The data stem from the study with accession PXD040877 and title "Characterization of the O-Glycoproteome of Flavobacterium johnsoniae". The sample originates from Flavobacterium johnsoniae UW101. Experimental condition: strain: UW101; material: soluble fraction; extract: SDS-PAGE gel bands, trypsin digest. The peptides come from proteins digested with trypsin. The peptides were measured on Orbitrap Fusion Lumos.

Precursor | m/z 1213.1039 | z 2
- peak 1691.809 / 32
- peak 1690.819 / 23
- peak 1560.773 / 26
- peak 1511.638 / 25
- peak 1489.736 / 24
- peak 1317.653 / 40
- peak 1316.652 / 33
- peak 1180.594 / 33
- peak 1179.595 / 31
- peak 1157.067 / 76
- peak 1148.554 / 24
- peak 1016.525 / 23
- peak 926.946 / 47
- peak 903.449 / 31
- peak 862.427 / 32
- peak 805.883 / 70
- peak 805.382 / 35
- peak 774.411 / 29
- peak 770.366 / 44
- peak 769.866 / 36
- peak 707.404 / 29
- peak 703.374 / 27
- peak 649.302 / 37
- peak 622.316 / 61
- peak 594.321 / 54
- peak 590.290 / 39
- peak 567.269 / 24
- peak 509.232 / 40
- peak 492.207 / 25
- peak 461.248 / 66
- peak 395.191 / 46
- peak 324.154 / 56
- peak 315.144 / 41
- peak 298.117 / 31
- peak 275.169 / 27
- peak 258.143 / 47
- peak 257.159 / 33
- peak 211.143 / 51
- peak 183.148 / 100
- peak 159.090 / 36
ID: LPPEANLMATAHYLEALEWQK
Est. probability: 0.99
Modified residues: none
Molecular formula: C111H169N27O32S
Theoretical neutral mass: 2424.2148 Da
Error: -8.9 ppm
Bonds covered: 12 of 20
From protein: Nickel-dependent hydrogenase, large subunit (Fjoh_3907, A5FD05)
Location: 179-199
Protein's organism: Flavobacterium johnsoniae
Order taken from the database: L1-P2, P3-N6, M8-A11, Q20-K21
Peaks accounted for: y_2 at 275.169 | y_3 at 461.248 | y_4 at 590.290 | y_5 at 703.374 | y_6 at 774.411 | y_7 at 903.449 | y_8 at 1016.525 | y_9 at 1179.595 | y_10 at 1316.652 | y_14 at 1690.819 | b_2 at 211.143 | b_6 at 622.316 | y_2-H2O at 257.159 | y_2-NH3 at 258.143 | a_2 at 183.148 | a_6 at 594.321 | int. PPE at 324.154 | int. PPEA at 395.191 | int. PPEAN at 509.232 | immonium W at 159.090 | y_9 13C at 1180.594 | y_10 13C at 1317.653 | y_14 13C at 1691.809